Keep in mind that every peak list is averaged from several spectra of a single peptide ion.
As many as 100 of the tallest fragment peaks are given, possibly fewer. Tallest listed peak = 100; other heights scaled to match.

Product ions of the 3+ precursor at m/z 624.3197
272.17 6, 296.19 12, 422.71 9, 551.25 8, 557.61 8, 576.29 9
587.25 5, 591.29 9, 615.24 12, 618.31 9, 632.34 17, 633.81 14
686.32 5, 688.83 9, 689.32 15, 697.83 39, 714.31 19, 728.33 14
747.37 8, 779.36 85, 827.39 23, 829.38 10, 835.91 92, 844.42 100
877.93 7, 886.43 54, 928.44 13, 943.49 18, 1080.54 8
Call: VTLYQDAHVPDNFVPR
ID confidence: 99%
Alternative assignments: none found
Modified residues: none; Molecular formula: C85H127N23O25; Intensity explained: 87%
Marked peaks: y2 (272.17), b3-H2O (296.19), y7²⁺ (422.71), y14³⁺ (557.61), y10²⁺ (576.29), y15³⁺ (591.29), precursor-H2O³⁺ (618.31), y5 (632.34), y11²⁺ (633.81), y12-H2O²⁺ (688.83), y12-NH3²⁺ (689.32), y12²⁺ (697.83), y6 (747.37), y13²⁺ (779.36), y7-NH3 (827.39), y14²⁺ (835.91), y7 (844.42), y15²⁺ (886.43), b8 (928.44), y8 (943.49), y9 (1080.54)

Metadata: The sample originates from Zea mays. Fragmentation | CID.